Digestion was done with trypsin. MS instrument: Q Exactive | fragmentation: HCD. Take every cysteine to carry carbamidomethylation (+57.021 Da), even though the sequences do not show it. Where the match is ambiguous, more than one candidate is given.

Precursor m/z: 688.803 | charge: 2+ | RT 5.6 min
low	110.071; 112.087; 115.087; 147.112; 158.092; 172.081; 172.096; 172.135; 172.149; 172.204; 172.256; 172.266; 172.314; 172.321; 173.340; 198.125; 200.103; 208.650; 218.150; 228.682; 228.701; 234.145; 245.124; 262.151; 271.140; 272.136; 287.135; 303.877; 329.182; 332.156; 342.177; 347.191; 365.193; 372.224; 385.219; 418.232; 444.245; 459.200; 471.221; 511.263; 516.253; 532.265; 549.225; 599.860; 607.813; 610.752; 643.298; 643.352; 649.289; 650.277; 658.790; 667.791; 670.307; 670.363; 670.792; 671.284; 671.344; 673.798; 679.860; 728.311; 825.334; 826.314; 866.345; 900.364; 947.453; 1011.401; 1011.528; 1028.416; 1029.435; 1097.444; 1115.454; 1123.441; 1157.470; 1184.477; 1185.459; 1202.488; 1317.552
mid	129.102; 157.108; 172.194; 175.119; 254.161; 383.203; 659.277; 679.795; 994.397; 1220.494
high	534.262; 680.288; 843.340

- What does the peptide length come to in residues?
  It has 13 residues.

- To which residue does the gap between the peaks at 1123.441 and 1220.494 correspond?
  The match is proline (P): gap 97.053, residue mass 97.053.

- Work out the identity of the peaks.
  immonium R-17 = 112.087 | y1-18 = 157.108 | y1-17 = 158.092 | y1 = 175.119 | y2-17 = 245.124 | b2 = 254.161 | y2 = 262.151 | y3-17 = 332.156 | b3-18 = 365.193 | b3 = 383.203 | b5 = 511.263 | y5-18 = 516.253 | y5 = 534.262 | b11-18^2 = 549.225 | y12^2 = 610.752 | a6 = 643.298 | y6 = 649.289 | b6 = 671.284 | precursor-18^2 = 679.795 | precursor-17^2 = 680.288 | b7 = 728.311 | b8-18 = 825.334 | b8-17 = 826.314 | b8 = 843.340 | y8 = 866.345 | b9 = 900.364 | y10 = 994.397 | b10-17 = 1011.401 | b10 = 1028.416 | b11-18 = 1097.444 | b11 = 1115.454 | y11 = 1123.441 | b12-18 = 1184.477 | b12-17 = 1185.459 | b12 = 1202.488 | y12 = 1220.494

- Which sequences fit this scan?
  RPEGACGDGQSSR - firm, 99%

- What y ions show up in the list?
  y1, y2, y5, y6, y8, y10, y11 and y12.

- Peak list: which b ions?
  b2, b3, b5, b6, b7, b8, b9, b10, b11 and b12.

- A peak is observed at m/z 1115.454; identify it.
  mz=1115.454; ion=b11; description=the first 11 residues (RPEGACGDGQS), charge 1+